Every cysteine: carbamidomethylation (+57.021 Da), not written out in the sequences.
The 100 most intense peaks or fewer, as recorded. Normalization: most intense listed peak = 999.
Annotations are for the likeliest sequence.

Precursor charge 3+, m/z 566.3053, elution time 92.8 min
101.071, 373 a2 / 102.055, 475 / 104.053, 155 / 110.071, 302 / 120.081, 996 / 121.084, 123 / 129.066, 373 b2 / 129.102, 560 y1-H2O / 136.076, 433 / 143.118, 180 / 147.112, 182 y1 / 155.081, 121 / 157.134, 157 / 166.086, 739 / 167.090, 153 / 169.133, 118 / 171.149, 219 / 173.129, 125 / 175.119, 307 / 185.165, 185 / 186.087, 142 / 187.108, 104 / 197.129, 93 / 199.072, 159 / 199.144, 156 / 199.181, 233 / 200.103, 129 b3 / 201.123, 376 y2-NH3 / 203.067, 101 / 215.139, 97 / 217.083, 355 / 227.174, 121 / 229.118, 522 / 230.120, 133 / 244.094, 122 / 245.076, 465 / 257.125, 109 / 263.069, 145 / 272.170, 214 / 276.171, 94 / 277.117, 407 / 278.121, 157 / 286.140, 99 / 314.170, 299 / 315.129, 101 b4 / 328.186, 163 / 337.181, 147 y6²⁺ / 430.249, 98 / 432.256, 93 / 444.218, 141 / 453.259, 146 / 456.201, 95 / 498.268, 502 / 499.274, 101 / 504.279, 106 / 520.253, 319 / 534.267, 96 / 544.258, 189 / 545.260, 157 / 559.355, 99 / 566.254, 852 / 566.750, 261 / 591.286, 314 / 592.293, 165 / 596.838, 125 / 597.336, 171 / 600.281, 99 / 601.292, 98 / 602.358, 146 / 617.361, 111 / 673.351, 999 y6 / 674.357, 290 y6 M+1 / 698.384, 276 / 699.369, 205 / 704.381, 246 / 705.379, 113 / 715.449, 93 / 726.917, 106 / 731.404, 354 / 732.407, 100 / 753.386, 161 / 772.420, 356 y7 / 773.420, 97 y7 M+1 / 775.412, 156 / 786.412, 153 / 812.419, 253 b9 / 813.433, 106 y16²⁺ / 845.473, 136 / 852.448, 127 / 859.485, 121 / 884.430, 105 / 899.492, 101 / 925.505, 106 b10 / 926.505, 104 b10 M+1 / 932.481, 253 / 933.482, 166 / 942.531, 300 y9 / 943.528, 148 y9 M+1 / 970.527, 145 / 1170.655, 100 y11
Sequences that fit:
* AGADVLDLGIVPDDKAK 90%
Modified residues: none
Formula: C74H125N19O26
Calculated mass: 1695.9043 Da
Mass error: -6.0 ppm
Explained intensity: 23%
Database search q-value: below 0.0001
Measured neutral mass: 1695.894 Da
Order not fixed by the main ion series: V5-L6, D7-L8, P12-A16

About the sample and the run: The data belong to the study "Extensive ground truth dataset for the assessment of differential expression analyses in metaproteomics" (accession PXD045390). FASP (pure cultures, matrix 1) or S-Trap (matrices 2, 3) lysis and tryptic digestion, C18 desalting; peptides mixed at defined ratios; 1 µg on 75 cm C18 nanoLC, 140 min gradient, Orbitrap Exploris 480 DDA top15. The enzyme used for digestion was trypsin. Data were collected with HCD fragmentation on Orbitrap Exploris 480.